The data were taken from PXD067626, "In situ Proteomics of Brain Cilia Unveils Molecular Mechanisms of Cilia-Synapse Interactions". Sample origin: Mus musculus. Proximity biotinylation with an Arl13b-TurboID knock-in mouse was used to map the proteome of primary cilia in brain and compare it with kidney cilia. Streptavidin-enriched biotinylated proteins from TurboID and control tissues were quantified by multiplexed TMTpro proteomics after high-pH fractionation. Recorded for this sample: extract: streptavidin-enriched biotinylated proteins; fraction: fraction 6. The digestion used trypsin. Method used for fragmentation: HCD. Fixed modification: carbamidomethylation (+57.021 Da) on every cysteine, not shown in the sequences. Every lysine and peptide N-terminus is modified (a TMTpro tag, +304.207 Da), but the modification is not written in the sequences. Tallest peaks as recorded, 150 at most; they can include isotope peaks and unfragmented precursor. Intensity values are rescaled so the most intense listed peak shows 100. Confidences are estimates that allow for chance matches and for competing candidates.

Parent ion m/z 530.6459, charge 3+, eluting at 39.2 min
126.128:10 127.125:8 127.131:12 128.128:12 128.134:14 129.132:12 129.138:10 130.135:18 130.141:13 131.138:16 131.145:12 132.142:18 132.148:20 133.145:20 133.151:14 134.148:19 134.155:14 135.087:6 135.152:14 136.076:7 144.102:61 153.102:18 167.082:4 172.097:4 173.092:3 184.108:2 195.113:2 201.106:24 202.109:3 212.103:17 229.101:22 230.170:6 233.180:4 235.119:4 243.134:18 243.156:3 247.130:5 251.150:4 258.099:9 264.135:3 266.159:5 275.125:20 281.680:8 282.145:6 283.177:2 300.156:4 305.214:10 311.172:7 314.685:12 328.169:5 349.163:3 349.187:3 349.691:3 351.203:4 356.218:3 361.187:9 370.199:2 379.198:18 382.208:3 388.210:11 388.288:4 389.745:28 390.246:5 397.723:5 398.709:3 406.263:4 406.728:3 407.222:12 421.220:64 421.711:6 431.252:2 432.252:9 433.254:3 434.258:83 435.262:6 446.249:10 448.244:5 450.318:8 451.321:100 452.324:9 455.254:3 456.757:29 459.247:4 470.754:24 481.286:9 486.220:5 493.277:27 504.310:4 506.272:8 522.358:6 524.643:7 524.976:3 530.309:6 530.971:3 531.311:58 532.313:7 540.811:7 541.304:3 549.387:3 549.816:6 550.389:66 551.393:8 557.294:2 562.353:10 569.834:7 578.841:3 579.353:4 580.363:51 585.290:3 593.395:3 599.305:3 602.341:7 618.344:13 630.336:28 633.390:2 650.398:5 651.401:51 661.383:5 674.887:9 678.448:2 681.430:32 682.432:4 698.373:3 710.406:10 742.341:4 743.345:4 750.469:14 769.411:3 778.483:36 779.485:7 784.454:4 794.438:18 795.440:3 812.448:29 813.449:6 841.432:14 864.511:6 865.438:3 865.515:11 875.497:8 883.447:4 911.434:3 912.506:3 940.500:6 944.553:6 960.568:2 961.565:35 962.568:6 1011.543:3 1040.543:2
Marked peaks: reporter ion 126.128, reporter ion 127.125, reporter ion 127.131, reporter ion 128.128, reporter ion 128.134, reporter ion 129.132, reporter ion 129.138, reporter ion 130.135, reporter ion 130.141, reporter ion 131.138, reporter ion 131.145, reporter ion 132.142, reporter ion 132.148, reporter ion 133.145, reporter ion 133.151, reporter ion 134.148, reporter ion 134.155, reporter ion 135.152, internal-PPS-H2O 264.135, internal-PPS 282.145, whole tag 305.214, internal-PMV 328.169, internal-PPPS 379.198, y4++ 389.745, y4++ iso1 390.246, a1+ 406.263, b1+ 434.258, b1+ iso1 435.262, y1+ 451.321, y1+ iso1 452.324, p-H2O+++ 524.643, p-H2O+++ iso1 524.976, y2+ 550.389, y2+ iso1 551.393, y8-H2O++ 569.834, y8++ 578.841, y3+ 681.430, y3+ iso1 682.432, y4+ 778.483, y4+ iso1 779.485, a5+ 784.454, b5-H2O+ 794.438, b5-H2O+ iso1 795.440, b5+ 812.448, b5+ iso1 813.449, y5+ 865.515, y6-H2O+ 944.553, b7+ 1040.543
Candidate sequences: {"EPPPSPMVK": 0.99}
PTMs: only the fixed ones | Explained intensity: 44% | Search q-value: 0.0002 | Organism: Mus musculus | Neutral mass: 1588.916 Da | Order not shown by the fragments: none